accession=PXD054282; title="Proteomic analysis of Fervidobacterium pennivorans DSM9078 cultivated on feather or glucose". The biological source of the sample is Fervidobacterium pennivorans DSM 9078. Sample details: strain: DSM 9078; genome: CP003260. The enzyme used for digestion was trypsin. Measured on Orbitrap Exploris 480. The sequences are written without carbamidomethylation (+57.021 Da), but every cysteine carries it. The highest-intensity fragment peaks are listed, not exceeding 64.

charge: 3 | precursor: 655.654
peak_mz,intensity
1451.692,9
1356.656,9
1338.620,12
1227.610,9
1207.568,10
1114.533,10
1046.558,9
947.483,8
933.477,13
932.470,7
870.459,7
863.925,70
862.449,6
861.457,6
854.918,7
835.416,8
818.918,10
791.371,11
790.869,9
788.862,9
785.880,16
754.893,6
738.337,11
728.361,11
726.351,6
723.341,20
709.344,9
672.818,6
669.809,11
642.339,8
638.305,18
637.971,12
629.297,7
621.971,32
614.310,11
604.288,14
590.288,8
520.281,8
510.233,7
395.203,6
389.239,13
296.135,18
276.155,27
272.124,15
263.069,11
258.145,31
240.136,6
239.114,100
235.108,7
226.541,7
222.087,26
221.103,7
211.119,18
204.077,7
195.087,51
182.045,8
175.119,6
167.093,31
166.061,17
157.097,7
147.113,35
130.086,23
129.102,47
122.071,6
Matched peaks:
147.11 y1 +K
276.16 y2 +E
389.24 y3 +I
520.28 y4 +M
870.46 y7 +RGH
1114.53 y9 +ED
1227.61 y10 +I
614.31 y10++
1356.66 y11 +E
728.36 y12++ +V
785.88 y13++ +D
835.42 y14++ +V
863.93 y15++ +G
621.97 y16+++ +H
239.11 b2 +TH
296.14 b3 +G
395.20 b4 +V
510.23 b5 +D
738.34 b7 +VE
723.34 b13++
788.86 b14++ +M
129.10 y1-H2O
130.09 y1-NH3
258.15 y2-H2O
854.92 y15-H2O++
221.10 b2-H2O
211.12 a2
157.10 internal GV
167.09 internal HG-CO
195.09 internal HG
272.12 internal GVD
Top hit: THGVDVEIEDRGHMIEK
Estimated confidence: 99%
Formula: C82H133N25O29S
Monoisotopic mass: 1963.9422 Da
Share of listed intensity explained: 68%
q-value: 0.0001
Protein match: Lysine--tRNA ligase (lysS, H9UDF1)
Taxon: Fervidobacterium pennivorans
Precursor neutral mass: 1963.940 Da